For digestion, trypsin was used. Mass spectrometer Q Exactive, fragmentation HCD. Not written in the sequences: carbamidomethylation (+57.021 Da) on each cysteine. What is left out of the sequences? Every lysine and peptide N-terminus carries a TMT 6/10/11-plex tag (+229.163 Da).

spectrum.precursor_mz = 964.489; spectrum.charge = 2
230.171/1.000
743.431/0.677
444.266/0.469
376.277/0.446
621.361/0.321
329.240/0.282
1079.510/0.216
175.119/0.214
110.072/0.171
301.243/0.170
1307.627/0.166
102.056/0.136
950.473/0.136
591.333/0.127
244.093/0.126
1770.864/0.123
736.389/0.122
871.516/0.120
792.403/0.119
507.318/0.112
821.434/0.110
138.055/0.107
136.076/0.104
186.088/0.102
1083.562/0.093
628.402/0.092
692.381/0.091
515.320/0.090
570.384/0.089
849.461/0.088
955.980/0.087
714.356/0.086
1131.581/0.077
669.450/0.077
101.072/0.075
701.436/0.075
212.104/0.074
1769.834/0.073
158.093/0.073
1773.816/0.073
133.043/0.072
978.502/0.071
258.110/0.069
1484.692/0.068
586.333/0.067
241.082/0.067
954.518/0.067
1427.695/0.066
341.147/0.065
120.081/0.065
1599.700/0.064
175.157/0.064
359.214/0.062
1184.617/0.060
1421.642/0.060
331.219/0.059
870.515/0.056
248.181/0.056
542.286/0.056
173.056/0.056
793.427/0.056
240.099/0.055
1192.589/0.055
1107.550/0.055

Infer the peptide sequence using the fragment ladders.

Precursor at m/z 964.489 and 2+, hence neutral mass 1926.963 Da.

y series | from C-terminus | start H2O + H+ (19.018):
y1 376.277: +357.259 = K(+229.16)
y2 507.318: +131.041 = M
y3 621.361: +114.043 = N
y4 736.389: +115.028 = a mass that would fit D
y5 849.461: +113.072 = L/I
y6 978.502: +129.041 = E
y7 1107.550: +129.048 = E
y? 1484.692: +377.142 = a gap, left open
Whole peptide (MH+) minus the last y ion: 443.28 = possibly L/I + T, after taking off the terminal +229.16

b series | from N-terminus | start H+ (1.007):
b1 329.240: +328.233 = V with the terminal +229.16
b2 444.266: +115.026 = D
b3 591.333: +147.067 = F
b4 692.381: +101.048 = T
b5 821.434: +129.053 = E
b6 950.473: +129.039 = E
b7 1079.510: +129.037 = E
b8 1192.589: +113.079 = L/I
b9 1307.627: +115.038 = a mass that would fit D
(MH+ - H2O) less the final b ion: 602.33 = a gap, left open

These steps get as far as VDFTEEEL[gap 115.038]NMK, leaving the gaps open. Read L as L or I.

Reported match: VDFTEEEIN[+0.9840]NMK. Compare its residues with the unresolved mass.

N[+0.9840] accounts for the 115.038 gap (calc. 115.027).
Calculated mass 1926.965 Da; observed 1926.963 Da.

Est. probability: 99%
Assignments: y1 376.277 | y2 507.318 | y3 621.361 | y4 736.389 | y5 849.461 | y6 978.502 | y7 1107.550 | y10 1484.692 | b1 329.240 | b2 444.266 | b3 591.333 | b4 692.381 | b5 821.434 | b6 950.473 | b7 1079.510 | b8 1192.589 | b9 1307.627 | b10 1421.642 | a1 301.243 | a5 793.427 | prec-NH3^2 955.980 | immonium E 102.056 | immonium F 120.081 | intact tag 230.171